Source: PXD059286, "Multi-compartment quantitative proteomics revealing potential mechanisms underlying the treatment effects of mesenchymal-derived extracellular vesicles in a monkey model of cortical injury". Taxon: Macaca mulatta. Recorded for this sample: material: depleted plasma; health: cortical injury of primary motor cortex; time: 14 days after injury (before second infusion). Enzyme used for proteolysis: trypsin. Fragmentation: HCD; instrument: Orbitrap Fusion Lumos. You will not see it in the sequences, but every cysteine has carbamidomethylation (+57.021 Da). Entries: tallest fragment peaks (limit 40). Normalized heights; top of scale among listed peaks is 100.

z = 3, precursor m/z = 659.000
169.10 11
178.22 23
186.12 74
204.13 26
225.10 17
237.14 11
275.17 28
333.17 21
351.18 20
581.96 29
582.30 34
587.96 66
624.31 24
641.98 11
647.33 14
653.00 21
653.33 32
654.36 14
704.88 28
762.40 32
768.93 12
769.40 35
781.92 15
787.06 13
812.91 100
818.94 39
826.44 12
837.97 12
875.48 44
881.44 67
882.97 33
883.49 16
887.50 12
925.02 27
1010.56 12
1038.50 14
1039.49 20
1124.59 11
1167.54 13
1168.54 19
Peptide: NVHSGSTFFRYYLQGAK
Conf.: fairly high, 90%
Other possibilities: none
Elemental formula: C91H131N25O25
Calculated mass: 1973.9748 Da
Cleavages seen: 4 of 16
Residues the ladder does not order: N1-V2, G5-Q14, G15-K17
Annotation:
186.12,a2
275.17,y3
333.17,b3-H2O
351.18,b3
587.96,y15³⁺
653.00,precursor-H2O³⁺
653.33,precursor-NH3³⁺
769.40,y13²⁺
812.91,y14²⁺
881.44,y15²⁺